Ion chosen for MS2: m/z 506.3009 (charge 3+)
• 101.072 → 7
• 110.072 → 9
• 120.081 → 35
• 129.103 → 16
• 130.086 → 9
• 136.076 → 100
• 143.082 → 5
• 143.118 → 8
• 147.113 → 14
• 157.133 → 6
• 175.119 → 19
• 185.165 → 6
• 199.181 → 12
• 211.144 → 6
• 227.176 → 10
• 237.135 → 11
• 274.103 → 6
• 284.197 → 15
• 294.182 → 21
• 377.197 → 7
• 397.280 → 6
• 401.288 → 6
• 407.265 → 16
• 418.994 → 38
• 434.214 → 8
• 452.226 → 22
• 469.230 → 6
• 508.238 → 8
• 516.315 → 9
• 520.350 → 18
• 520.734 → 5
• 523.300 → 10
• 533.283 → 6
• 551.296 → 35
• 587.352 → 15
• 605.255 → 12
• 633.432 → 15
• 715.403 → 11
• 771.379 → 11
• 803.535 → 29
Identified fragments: {"Imm-H": 110.072, "Imm-F": 120.081, "y1-H2O": 129.103, "y1-NH3": 130.086, "Imm-Y": 136.076, "y1": 147.113, "int(LI-CO)": 199.181, "int(LI)": 227.176, "b2": 237.135, "int(GLI)": 284.197, "y2": 294.182, "int(GLIL)": 397.280, "y3": 407.265, "b4-H2O": 434.214, "b4": 452.226, "y4": 520.350, "a5": 523.300, "b5-H2O": 533.283, "b5": 551.296, "y5": 633.432, "b7": 771.379, "y7": 803.535}
What it could be:
1) VHTNVYGLILLFK (prob. 0.99)
Modifications: none
Chemical formula: C74H117N17O17
Calculated monoisotopic mass: 1515.8813 Da
Matched intensity: 71%
Backbone bonds with an ion: 10 of 12
Source protein: Ubiquitin carboxyl-terminal hydrolase (Tb11.02.2800, Q385Q4)
Protein positions: 41-53
Precursor neutral mass: 1515.881 Da
Residues the ladder does not order: V1-H2, T3-N4

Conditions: Taxon: Trypanosoma brucei. Experimental condition: material: cells; time: bloodstream form. enzyme=trypsin. Acquisition instrument: Q Exactive. Multiply charged fragments may be listed at their singly charged m/z, since the data were charge-deconvoluted.